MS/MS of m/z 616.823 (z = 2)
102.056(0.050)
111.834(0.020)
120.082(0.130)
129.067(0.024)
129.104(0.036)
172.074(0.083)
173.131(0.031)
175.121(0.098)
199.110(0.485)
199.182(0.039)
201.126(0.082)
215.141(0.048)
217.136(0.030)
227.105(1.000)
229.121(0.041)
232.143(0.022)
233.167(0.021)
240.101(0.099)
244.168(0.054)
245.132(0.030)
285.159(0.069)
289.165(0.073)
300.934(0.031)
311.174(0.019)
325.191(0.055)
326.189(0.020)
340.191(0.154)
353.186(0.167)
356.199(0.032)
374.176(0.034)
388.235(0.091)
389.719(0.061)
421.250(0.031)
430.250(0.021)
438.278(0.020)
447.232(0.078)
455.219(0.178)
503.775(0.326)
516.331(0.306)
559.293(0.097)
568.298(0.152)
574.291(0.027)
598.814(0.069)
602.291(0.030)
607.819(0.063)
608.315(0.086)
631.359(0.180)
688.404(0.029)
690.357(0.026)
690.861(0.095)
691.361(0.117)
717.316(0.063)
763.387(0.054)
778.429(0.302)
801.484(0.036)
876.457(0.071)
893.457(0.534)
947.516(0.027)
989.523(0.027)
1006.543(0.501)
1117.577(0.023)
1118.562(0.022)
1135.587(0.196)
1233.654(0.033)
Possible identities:
#1 PEIDFDKVNR | very strong, 99%
Modified residues: none; Theoretical neutral mass: 1231.6197 Da; Intensity explained: 77%; Bonds covered: 9 of 9; Observed mass: 1231.631 Da; Residues the ladder does not order: none
Peak assignments:
102.056 → imm. E
120.082 → imm. F
175.121 → y1
199.110 → a2
201.126 → int(ID-CO)
227.105 → b2
229.121 → int(ID)
289.165 → y2
340.191 → b3
388.235 → y3
389.719 → y6^2
447.232 → y7^2
455.219 → b4
503.775 → y8^2
516.331 → y4
559.293 → y9-H2O^2
568.298 → y9^2
574.291 → a5
602.291 → b5
607.819 → precursor-H2O^2
608.315 → precursor-NH3^2
631.359 → y5
717.316 → b6
778.429 → y6
893.457 → y7
989.523 → y8-NH3
1006.543 → y8
1117.577 → y9-H2O
1118.562 → y9-NH3
1135.587 → y9

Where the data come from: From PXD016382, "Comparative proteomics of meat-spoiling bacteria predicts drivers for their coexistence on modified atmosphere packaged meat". Sample details: material: bacterial cells; medium: meat simulation medium; time: exponential growth phase. The proteins had been digested by trypsin. The fragmentation method was HCD, and the measurements were made on Q Exactive HF-X.